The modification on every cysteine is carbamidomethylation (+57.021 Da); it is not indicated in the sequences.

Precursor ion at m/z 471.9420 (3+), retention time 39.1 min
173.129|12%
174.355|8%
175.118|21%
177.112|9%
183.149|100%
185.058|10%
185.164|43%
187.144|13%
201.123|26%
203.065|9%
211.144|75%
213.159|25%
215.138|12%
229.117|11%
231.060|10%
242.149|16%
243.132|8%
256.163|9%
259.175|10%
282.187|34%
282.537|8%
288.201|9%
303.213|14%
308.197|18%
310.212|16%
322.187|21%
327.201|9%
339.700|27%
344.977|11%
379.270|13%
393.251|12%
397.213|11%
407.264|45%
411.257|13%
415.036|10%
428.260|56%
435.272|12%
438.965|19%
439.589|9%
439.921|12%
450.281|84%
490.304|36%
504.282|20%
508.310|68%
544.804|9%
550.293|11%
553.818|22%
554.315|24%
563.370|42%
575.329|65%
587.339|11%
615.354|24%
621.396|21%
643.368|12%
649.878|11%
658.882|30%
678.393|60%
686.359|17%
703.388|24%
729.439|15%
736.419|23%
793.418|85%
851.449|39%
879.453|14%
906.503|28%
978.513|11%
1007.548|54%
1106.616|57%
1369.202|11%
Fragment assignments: {"internal PI-CO": 183.149, "y6": 793.418, "y3": 450.281, "internal PI": 211.144, "b5": 508.310, "y5": 678.393, "y9": 1106.616, "y8": 1007.548, "b4": 407.264, "internal IV-CO": 185.164, "y4": 563.370, "b8": 851.449, "b5-H2O": 490.304, "y4(2+)": 282.187, "y11(2+)": 658.882, "y7": 906.503, "y5(2+)": 339.700, "internal VT": 201.123, "internal IV": 213.159, "y9(2+) 13C": 554.315, "b7": 736.419, "y9(2+)": 553.818, "b6": 621.396, "y8(2+)": 504.282, "b3": 308.197, "internal PIV": 310.212, "y2": 303.213, "internal TL-CO": 187.144, "internal PIVT": 411.257, "a4": 379.270, "internal VT-CO": 173.129, "internal TL": 215.138, "y11(3+) 13C": 439.921, "y6(2+)": 397.213, "y11-H2O(2+)": 649.878, "internal LD": 229.117, "internal DD": 231.060, "y11(3+)": 439.589, "y9-H2O(2+)": 544.804, "internal DD-CO": 203.065}
Peptide: PPIVTLDDLFRK [confident]
Modifications: none
Precursor error: +1.0 ppm
Explained intensity: 73%
Order taken from the database: P2-I3, R11-K12

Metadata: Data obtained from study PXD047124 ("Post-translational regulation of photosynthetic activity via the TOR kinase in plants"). The biological material was derived from Nicotiana benthamiana. Conditions of this sample: material: leaf. The proteins were cleaved with trypsin. Acquisition details: instrument Q Exactive, fragmentation HCD.